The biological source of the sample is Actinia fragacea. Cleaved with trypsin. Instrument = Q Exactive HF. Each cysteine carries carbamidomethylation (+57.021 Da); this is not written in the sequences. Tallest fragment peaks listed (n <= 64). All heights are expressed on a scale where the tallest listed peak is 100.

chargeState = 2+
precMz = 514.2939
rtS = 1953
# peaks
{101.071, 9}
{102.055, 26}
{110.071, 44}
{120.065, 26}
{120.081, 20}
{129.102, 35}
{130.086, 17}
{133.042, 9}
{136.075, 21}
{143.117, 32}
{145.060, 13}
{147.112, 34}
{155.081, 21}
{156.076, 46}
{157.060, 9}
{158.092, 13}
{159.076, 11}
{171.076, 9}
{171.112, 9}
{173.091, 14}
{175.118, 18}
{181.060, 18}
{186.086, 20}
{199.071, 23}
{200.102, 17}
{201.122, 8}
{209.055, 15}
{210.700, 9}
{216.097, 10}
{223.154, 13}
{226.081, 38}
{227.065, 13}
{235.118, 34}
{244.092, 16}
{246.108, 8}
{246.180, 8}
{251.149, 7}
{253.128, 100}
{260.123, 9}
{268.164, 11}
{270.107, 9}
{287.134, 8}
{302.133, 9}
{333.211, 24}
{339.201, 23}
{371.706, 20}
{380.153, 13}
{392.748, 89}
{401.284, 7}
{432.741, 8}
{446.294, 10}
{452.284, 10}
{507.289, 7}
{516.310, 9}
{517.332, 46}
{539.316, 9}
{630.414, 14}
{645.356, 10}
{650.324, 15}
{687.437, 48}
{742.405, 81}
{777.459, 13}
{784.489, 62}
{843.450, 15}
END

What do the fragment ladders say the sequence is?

At charge 2+, a precursor m/z of 514.2939 gives a neutral mass of 1026.573 Da.

y series, read from the C-terminus, beginning at water plus a proton (19.018):
y1 147.112: +128.094 = K
y2 246.180: +99.068 = V
y3 333.211: +87.031 = S
y4 446.294: +113.083 = L/I
y5 517.332: +71.038 = A
y6 630.414: +113.082 = L/I
y7 687.437: +57.023 = G
y8 784.489: +97.052 = P
Delta mass, final y ion to intact peptide (MH+): 243.09 = possibly D + Q, or E + N, or G + W (order not shown)

What the steps support is [243.09]PGLALSVK; they leave the rest open. Leu and Ile weigh the same, so both are written L.

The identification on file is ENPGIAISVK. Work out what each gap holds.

EN accounts for the 243.09 gap (calc. 243.086).
The whole peptide comes to 1026.571 Da, against 1026.573 measured.

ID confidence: 99%
Annotated peaks: a1 102.055 | y1-18 129.102 | y1-17 130.086 | y1 147.112 | a2 216.097 | b2-18 226.081 | b2-17 227.065 | b2 244.092 | y2 246.180 | int PGI 268.164 | y3 333.211 | int PGIA 339.201 | b4-18 380.153 | y8(2+) 392.748 | y4 446.294 | int PGIAI 452.284 | y5 517.332 | int PGIAIS 539.316 | y6 630.414 | y7 687.437 | y8 784.489